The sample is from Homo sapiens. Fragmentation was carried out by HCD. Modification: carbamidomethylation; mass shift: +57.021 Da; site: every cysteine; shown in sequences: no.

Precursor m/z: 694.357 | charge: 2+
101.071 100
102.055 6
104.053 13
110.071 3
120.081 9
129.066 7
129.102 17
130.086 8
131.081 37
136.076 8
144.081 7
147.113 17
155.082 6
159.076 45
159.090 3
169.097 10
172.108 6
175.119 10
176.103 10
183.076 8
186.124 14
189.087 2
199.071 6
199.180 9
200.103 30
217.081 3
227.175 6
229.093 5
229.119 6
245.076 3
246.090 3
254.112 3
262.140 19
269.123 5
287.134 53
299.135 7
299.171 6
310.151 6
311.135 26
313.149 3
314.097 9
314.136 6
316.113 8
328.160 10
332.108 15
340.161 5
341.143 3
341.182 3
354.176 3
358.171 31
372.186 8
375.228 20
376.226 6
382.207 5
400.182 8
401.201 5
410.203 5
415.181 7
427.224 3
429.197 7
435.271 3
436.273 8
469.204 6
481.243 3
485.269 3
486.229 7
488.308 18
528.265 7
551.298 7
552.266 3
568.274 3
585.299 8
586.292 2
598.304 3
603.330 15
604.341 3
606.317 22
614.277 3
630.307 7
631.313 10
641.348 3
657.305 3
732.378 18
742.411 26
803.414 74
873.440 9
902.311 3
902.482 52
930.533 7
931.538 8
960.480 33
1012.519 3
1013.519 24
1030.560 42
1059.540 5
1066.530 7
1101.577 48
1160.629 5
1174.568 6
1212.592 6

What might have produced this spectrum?
SAQAQVAEDILDK, probability 99%

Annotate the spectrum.
147.113 [y1]; 262.140 [y2]; 375.228 [y3]; 488.308 [y4]; 603.330 [y5]; 732.378 [y6]; 803.414 [y7]; 902.482 [y8]; 1101.577 [y10]; 551.298 [y10 2+]; 159.076 [b2]; 287.134 [b3]; 358.171 [b4]; 486.229 [b5]; 585.299 [b6]; 129.102 [y1-H2O]; 130.086 [y1-NH3]; 1013.519 [y9-NH3]; 606.317 [y11-H2O 2+]; 269.123 [b3-H2O]; 340.161 [b4-H2O]; 341.143 [b4-NH3]; 469.204 [b5-NH3]; 568.274 [b6-NH3]; 131.081 [a2]; 172.108 [int AQ-CO]; 199.180 [int IL-CO]; 200.103 [int AQ]; 217.081 [int ED-CO]; 227.175 [int IL]; 229.119 [int DI]; 245.076 [int ED]; 299.171 [int AQV]; 316.113 [int AED]; 328.160 [int QAQ]; 415.181 [int VAED]; 429.197 [int AEDI]; 101.071 [immonium Q]; 102.055 [immonium E]

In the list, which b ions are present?
b2, b3, b4, b5 and b6.

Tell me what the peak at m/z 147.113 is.
The peak at m/z 147.113 belongs to y1, i.e. the last residue (K), charge 1+.

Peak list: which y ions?
y1, y2, y3, y4, y5, y6, y7, y8 and y10.